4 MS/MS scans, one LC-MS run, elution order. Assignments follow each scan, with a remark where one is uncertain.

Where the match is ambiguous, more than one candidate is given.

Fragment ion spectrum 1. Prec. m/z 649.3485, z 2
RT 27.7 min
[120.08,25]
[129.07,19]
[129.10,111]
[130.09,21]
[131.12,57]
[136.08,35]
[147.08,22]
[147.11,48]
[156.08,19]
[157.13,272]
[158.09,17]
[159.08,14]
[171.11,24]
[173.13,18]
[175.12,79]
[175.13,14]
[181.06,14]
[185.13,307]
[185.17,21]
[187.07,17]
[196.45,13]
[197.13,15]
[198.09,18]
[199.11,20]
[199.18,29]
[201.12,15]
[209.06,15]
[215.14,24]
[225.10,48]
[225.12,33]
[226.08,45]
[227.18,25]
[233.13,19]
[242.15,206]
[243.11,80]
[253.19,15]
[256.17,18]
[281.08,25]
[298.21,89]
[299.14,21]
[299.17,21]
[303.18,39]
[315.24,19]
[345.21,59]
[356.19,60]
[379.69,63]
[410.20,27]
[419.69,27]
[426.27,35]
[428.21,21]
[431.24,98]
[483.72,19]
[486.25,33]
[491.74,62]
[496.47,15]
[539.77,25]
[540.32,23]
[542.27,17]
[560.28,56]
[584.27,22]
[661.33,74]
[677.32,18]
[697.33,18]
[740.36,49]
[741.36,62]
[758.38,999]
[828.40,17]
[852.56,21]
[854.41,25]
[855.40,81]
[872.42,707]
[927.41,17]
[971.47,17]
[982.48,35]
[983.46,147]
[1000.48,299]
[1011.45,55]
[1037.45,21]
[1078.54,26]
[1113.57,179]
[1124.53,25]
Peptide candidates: no peptide assigned
Observed mass: 1296.682 Da

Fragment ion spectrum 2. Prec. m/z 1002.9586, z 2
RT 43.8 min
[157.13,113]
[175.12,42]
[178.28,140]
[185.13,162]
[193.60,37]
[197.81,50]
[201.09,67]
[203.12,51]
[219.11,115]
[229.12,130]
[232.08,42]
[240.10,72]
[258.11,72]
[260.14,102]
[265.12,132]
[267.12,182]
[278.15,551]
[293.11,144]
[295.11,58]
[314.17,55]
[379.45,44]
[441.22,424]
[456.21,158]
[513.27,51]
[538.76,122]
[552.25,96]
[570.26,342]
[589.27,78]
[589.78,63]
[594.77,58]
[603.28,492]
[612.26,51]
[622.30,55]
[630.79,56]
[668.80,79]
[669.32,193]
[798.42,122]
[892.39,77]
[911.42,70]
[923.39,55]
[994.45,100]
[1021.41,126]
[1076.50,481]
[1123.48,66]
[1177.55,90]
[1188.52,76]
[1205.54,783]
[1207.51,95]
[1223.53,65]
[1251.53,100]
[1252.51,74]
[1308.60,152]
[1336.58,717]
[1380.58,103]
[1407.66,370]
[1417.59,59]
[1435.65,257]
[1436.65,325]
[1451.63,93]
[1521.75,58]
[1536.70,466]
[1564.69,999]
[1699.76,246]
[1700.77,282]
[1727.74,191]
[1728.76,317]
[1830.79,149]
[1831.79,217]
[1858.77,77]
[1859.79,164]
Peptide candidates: {"LAEQAERYE[Methyl]EMAEYMK": "toss-up", "LAEQAERYEE[Methyl]MAEYMK": "toss-up"}
The peaks do not settle the modification site.
Observed mass: 2003.903 Da
Fragment assignments, assuming the first: y2 278.15 | y3 441.22 | y4 570.26 | y9 1207.51 | b2 185.13 | b3 314.17 | b5 513.27 | b7 798.42 | b12 1435.65 | b13 1564.69 | b14 1727.74 | b15 1858.77 | y2-H2O 260.14 | y4-H2O 552.25 | a2 157.13 | a12 1407.66 | a13 1536.70 | a14 1699.76 | p-NH3^2 994.45 | b12 isotope 1436.65 | a14 isotope 1700.77

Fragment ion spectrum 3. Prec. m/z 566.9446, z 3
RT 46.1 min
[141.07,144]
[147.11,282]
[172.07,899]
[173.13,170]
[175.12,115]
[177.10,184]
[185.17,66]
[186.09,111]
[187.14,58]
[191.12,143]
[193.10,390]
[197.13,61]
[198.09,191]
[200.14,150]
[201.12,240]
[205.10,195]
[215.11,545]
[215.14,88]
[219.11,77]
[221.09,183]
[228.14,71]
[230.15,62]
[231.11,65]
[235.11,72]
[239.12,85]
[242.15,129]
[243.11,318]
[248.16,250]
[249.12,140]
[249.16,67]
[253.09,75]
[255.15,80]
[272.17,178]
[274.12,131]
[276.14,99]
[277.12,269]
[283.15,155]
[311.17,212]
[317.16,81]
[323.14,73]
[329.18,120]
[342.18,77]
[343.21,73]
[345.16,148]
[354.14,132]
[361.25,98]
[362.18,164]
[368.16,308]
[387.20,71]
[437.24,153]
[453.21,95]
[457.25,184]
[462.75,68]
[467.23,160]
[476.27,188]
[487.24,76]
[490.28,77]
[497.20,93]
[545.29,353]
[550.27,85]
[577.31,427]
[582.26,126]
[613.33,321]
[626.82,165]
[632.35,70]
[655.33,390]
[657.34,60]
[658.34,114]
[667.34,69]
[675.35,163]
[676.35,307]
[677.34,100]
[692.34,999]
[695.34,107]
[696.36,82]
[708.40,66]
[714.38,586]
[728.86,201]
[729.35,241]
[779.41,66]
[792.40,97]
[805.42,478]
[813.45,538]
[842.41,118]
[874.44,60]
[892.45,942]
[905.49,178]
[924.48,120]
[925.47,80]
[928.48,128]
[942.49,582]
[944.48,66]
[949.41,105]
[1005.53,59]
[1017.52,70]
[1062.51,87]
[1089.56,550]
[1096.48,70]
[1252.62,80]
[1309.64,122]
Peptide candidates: unidentified
Observed mass: 1697.812 Da

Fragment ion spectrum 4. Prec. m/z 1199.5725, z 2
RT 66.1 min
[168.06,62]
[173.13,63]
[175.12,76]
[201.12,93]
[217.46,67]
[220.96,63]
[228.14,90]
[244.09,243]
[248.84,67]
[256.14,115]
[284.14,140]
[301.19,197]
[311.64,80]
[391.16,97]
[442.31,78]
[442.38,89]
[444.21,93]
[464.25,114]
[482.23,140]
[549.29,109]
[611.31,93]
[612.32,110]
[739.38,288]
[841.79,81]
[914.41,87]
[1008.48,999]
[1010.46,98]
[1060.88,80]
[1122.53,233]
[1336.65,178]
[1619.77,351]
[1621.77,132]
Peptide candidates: {"SLDEFGQPWTLNPGDGAFYGPK with an M+2 precursor": "very likely"}
Modified residues: none; Observed mass: 2397.130 Da (M+2 peak)
Fragment assignments: y3 301.19 | y4 464.25 | y5 611.31 | y7 739.38 | y10 1008.48 | y11 1122.53 | y13 1336.65 | y15 1619.77 | b2 201.12 | a2 173.13 | int LN 228.14 | int DGA 244.09 | int PW-CO 256.14 | int PW 284.14 | int DGAF 391.16 | y5 isotope 612.32

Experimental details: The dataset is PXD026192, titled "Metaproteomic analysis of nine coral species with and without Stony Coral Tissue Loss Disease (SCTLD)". Sample details: organism: Pseudodiploria clivosa; material: coral nubbin (tissue with skeleton). Digestion enzyme: trypsin. The instrument used was Orbitrap Fusion Lumos.